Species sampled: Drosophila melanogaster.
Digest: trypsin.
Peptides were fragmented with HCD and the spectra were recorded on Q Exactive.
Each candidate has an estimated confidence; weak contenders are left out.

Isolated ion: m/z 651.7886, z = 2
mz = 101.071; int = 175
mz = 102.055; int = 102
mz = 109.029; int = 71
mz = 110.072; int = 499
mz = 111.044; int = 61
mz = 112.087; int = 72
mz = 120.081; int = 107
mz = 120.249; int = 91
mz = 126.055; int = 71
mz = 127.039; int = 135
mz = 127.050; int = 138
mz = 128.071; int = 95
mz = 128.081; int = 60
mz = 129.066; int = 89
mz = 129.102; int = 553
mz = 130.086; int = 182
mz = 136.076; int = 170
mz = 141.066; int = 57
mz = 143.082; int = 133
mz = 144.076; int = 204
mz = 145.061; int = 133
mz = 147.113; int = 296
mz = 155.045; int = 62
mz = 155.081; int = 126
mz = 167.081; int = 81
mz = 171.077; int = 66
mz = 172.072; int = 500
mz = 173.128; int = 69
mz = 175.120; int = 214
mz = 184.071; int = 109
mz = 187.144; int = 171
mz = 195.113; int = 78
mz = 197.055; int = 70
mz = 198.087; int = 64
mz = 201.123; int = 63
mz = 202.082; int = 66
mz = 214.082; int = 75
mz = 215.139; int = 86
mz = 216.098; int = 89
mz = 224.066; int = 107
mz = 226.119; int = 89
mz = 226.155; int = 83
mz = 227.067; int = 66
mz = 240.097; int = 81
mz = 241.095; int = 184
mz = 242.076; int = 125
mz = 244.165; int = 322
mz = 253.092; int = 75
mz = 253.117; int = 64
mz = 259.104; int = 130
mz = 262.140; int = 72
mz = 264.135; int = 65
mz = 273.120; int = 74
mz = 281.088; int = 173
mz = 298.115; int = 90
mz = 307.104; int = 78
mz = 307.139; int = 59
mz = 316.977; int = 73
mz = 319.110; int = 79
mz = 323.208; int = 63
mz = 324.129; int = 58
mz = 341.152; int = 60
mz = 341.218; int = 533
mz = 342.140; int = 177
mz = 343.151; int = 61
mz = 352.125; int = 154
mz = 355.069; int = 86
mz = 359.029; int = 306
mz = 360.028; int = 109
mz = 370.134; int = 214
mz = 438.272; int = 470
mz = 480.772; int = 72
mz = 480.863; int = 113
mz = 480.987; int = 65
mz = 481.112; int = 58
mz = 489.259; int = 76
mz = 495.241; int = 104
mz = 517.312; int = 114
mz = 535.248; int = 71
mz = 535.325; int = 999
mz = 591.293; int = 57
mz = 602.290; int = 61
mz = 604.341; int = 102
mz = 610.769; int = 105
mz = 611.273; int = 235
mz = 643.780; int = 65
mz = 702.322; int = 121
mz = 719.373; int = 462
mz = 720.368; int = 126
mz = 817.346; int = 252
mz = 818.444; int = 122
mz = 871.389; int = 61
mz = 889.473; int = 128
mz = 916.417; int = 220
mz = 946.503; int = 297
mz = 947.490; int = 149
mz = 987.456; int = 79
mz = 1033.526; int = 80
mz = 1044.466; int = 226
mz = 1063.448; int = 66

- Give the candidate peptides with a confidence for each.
  NGSGAVDS(ph)PPPPK, probability 99%

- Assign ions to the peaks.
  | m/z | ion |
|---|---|
| 101.071 | GA-CO internal |
| 127.050 | GS-H2O internal |
| 129.066 | GA internal |
| 129.102 | y1-H2O |
| 130.086 | y1-NH3 |
| 144.076 | a2 |
| 145.061 | GS internal |
| 147.113 | y1 |
| 155.045 | b2-NH3 |
| 172.072 | b2 |
| 184.071 | GSG-H2O internal |
| 195.113 | PP internal |
| 198.087 | SGA-H2O internal |
| 202.082 | GSG internal |
| 216.098 | SGA internal |
| 226.155 | y2-H2O |
| 241.095 | b3-H2O |
| 242.076 | b3-NH3 |
| 244.165 | y2 |
| 259.104 | b3 |
| 273.120 | GSGA internal |
| 298.115 | b4-H2O |
| 323.208 | y3-H2O |
| 341.218 | y3 |
| 343.151 | y6-NH3²⁺ |
| 370.134 | b5-NH3 |
| 438.272 | y4 |
| 535.325 | y5 |
| 604.341 | y6-H3PO4 |
| 702.322 | y6 |
| 719.373 | y7-H3PO4 |
| 817.346 | y7 |
| 818.444 | y8-H3PO4 |
| 889.473 | y9-H3PO4 |
| 916.417 | y8 |
| 946.503 | y10-H3PO4 |
| 987.456 | y9 |
| 1033.526 | y11-H3PO4 |

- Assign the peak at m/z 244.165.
  m/z 244.165 represents y2, namely the last 2 residues (PK), charge 1+.

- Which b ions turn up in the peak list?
  b2 and b3.

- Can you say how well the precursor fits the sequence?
  m/z (calc) = 651.7899; error = -2.0 ppm.